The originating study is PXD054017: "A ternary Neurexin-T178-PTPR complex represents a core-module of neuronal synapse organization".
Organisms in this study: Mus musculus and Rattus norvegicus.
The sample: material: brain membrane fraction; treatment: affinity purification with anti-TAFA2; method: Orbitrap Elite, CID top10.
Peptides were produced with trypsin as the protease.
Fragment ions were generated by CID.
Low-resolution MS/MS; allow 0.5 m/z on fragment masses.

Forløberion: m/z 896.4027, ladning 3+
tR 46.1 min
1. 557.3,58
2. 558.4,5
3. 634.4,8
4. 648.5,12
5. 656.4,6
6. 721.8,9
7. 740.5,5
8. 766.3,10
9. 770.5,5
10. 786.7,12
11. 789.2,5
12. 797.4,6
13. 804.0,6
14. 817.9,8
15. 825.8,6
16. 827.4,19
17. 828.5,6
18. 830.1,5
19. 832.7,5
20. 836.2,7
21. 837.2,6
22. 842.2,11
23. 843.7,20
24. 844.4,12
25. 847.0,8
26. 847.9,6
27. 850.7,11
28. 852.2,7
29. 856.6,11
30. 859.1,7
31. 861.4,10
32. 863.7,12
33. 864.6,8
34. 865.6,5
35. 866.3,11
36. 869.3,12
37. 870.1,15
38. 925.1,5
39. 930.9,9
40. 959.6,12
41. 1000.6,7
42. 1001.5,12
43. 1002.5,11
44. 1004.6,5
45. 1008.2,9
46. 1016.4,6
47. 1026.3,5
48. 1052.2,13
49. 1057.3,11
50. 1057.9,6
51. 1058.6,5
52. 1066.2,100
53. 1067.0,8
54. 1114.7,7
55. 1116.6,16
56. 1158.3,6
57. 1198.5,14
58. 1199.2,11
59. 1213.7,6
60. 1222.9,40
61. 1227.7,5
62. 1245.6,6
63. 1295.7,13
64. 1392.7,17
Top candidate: YKDSAQKDDMIFEDC(pam)GNVPSEPK
Conf.: 0.90
Mass error: -1.0 ppm
Explained intensity: 51%
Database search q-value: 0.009
Observed mass: 2686.186 Da
Assigned peaks: 557.3 (y5) | 558.4 (y5 isotope) | 648.5 (b11 2+) | 656.4 (y6) | 721.8 (b12 2+) | 770.5 (y7) | 786.7 (b13 2+) | 827.4 (y8) | 828.5 (y8 isotope) | 930.9 (b15 2+) | 959.6 (b16 2+) | 1001.5 (y9) | 1066.2 (b18 2+) | 1114.7 (b19 2+) | 1116.6 (y10) | 1198.5 (y21 2+) | 1222.9 (b21 2+) | 1245.6 (y11) | 1295.7 (b11) | 1392.7 (y12)